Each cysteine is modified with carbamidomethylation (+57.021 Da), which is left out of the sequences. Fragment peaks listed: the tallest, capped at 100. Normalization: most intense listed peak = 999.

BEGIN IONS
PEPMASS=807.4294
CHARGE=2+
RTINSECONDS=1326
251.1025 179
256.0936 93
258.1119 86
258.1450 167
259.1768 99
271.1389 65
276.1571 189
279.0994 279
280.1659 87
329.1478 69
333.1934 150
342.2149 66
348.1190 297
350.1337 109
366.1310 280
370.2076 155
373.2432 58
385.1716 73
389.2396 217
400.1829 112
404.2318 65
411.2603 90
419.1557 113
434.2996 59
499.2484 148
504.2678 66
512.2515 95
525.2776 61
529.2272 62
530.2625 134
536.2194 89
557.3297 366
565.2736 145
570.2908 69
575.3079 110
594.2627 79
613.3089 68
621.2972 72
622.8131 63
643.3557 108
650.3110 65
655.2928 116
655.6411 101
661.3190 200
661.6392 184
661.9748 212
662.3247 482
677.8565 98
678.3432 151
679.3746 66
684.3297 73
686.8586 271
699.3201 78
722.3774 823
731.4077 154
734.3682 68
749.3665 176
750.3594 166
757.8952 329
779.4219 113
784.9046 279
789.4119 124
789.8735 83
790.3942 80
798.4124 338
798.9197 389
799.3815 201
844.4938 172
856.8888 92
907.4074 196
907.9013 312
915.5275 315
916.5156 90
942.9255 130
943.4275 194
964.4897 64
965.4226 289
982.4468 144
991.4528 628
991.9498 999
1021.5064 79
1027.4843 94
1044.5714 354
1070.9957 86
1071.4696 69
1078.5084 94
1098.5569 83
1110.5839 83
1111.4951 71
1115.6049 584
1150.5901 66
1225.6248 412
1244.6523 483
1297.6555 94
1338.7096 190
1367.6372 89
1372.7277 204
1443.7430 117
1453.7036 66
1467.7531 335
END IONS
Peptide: VAAQEAEALRADLEK
Estimated probability: 99%
Molecular formula: C68H116N20O25 | Monoisotopic mass: 1612.8420 Da | Precursor error: +1.4 ppm | Matched intensity: 43% | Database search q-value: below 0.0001 | Organism: Myxococcus xanthus | Measured neutral mass: 1612.844 Da | Order taken from the database: none
Peak annotations: 258.1450 [y2-H2O], 271.1389 [internal AAQ], 276.1571 [y2], 329.1478 [internal AQE], 342.2149 [a4], 370.2076 [b4], 389.2396 [y3], 400.1829 [internal AAQE], 499.2484 [b5], 504.2678 [y4], 570.2908 [b6], 575.3079 [y5], 613.3089 [b12 2+], 677.8565 [y12-H2O 2+], 678.3432 [y12-NH3 2+], 686.8586 [y12 2+], 699.3201 [b7], 722.3774 [y13 2+], 731.4077 [y6], 734.3682 [b14 2+], 749.3665 [y14-NH3 2+], 757.8952 [y14 2+], 798.4124 [prec-H2O 2+], 798.9197 [prec-NH3 2+], 844.4938 [y7], 915.5275 [y8], 1044.5714 [y9], 1110.5839 [b11], 1115.6049 [y10], 1225.6248 [b12], 1244.6523 [y11], 1338.7096 [b13], 1372.7277 [y12], 1443.7430 [y13], 1467.7531 [b14]

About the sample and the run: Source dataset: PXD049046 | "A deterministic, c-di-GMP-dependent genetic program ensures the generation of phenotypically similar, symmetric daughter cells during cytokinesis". Sample: Myxococcus xanthus. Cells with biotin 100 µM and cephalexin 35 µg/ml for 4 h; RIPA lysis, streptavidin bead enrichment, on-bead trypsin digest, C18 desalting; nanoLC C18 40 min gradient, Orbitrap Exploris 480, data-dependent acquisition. Sample conditions: material: cells; treatment: biotin 100 µM and cephalexin 35 µg/ml; time: 4 h; medium: 1% CTT liquid medium; extract: streptavidin enrichment of biotinylated proteins, on-bead tryptic digest. Digestion protease: trypsin. Instrument: Orbitrap Exploris 480; fragmentation: HCD.